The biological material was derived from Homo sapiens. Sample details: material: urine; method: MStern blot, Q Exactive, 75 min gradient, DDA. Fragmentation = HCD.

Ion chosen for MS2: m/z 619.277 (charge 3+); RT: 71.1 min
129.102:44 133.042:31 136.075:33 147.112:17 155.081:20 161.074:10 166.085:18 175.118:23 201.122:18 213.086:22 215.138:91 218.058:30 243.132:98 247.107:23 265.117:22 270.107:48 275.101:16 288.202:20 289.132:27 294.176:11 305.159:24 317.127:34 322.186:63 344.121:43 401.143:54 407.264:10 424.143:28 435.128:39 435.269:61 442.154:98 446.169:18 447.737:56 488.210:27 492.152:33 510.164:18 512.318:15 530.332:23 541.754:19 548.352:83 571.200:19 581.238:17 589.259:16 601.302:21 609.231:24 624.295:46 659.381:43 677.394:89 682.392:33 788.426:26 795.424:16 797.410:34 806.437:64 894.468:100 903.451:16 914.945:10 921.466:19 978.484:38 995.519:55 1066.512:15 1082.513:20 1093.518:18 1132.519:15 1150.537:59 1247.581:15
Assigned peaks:
166.09 → y1 +F
322.19 → y2 +R
435.27 → y3 +L
548.35 → y4 +L
677.39 → y5 +E
806.44 → y6 +E
921.47 → y7 +D
978.48 → y8 +G
1093.52 → y9 +D
1150.54 → y10 +G
1247.58 → y11 +P
624.30 → y11(2+)
510.16 → b4
609.23 → b5 +V
305.16 → y2-17
659.38 → y5-18
788.43 → y6-18
903.45 → y7-18
1132.52 → y10-18
275.10 → b2-18
435.13 → b3-18
492.15 → b4-18
265.12 → a2
581.24 → a5
155.08 → internal PG
215.14 → internal EL-28
218.06 → internal C(+57.02)G
243.13 → internal EL
270.11 → internal PGD
317.13 → internal C(+57.02)GV
442.15 → internal PGDGD
512.32 → internal ELLR
571.20 → internal PGDGDE
133.04 → imm. C(cam)
136.08 → imm. Y
ID: EYC(+57.02)GVPGDGDEELLRF, 99%
Theoretical neutral mass: 1854.8094 Da
Bonds covered: 12 of 15
Species: Homo sapiens
Order not fixed by the main ion series: E1-G4